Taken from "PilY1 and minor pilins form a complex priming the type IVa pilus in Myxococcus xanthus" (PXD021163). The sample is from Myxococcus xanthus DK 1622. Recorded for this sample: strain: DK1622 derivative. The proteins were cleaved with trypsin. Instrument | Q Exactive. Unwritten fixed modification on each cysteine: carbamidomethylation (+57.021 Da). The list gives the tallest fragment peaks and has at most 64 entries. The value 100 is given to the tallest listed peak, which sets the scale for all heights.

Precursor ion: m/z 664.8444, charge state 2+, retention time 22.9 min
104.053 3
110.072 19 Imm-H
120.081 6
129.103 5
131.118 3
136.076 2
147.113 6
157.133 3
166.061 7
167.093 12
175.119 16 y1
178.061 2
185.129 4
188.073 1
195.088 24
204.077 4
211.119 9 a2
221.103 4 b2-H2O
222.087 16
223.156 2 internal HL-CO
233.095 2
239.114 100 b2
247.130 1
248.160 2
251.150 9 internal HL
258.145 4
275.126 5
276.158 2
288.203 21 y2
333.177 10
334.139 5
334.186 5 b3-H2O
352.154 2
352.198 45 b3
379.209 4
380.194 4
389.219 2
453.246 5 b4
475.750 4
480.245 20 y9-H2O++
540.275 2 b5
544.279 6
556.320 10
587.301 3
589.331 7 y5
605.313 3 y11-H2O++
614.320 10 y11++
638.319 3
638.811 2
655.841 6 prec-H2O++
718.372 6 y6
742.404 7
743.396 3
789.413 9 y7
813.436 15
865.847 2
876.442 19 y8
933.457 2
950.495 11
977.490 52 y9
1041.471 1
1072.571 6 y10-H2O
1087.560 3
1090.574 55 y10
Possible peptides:
1) THLTSAEATELR (confidence 0.99)
Elemental formula: C55H93N17O21
Calculated mass: 1327.6732 Da
Precursor error: +0.8 ppm
Bond coverage: 9 of 11
Protein match: WD40-like repeat/amidohydrolase domain protein (MXAN_0075, Q1DG65)
Taxon: Myxococcus xanthus
Order taken from the database: A8-E10